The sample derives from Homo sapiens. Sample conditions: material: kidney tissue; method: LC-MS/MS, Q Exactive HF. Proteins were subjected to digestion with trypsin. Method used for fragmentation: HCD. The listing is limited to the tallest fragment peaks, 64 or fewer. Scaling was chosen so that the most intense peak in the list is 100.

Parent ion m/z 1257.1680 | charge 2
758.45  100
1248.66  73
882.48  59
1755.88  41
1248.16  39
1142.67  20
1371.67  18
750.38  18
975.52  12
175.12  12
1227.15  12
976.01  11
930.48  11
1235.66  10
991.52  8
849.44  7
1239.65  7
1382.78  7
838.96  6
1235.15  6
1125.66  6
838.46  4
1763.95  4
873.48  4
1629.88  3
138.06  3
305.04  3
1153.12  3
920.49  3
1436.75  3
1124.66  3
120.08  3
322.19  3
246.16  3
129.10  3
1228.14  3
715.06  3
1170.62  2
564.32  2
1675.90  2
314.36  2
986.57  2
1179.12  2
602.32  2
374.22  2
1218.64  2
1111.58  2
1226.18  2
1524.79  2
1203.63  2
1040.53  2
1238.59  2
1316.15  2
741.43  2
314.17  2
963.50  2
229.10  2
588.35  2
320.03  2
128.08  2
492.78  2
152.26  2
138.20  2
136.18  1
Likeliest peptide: HALLEADVAAHQDRIDGITIQAR (confident, 99%)
Elemental formula: C107H177N35O35
Share of listed intensity explained: 76%
Protein: Spectrin alpha chain, non-erythrocytic 1 (SPTAN1, Q13813)
Order not fixed by the main ion series: H1-A2, L4-E5, A6-D7, H11-D13, G17-I18, T19-I20
Ions assigned:
758.45  100 y7
1248.66  73 precursor-NH3^2
882.48  59 y16^2
1755.88  41 b16
1248.16  39 precursor-H2O^2
1142.67  20 y10
1371.67  18 b13
750.38  18 b7
975.52  12 y18^2
175.12  12 y1
1227.15  12 ?
976.01  11 ?
930.48  11 ?
1235.66  10 ?
991.52  8 b10
849.44  7 b8
1239.65  7 ?
1382.78  7 ?
838.96  6 ?
1235.15  6 ?
1125.66  6 ?
838.46  4 ?
1763.95  4 y16
873.48  4 y8
1629.88  3 ?
138.06  3 ?
305.04  3 ?
1153.12  3 y21^2
920.49  3 b9
1436.75  3 ?
1124.66  3 y10-H2O
120.08  3 ?
322.19  3 b3
246.16  3 y2
129.10  3 ?
1228.14  3 ?
715.06  3 ?
1170.62  2 ?
564.32  2 b5
1675.90  2 ?
314.36  2 ?
986.57  2 y9
1179.12  2 ?
602.32  2 ?
374.22  2 y3
1218.64  2 ?
1111.58  2 ?
1226.18  2 ?
1524.79  2 ?
1203.63  2 ?
1040.53  2 ?
1238.59  2 ?
1316.15  2 ?
741.43  2 y7-NH3
314.17  2 LEA internal
963.50  2 b18^2
229.10  2 ?
588.35  2 y5
320.03  2 ?
128.08  2 ?
492.78  2 ?
152.26  2 ?
138.20  2 ?
136.18  1 ?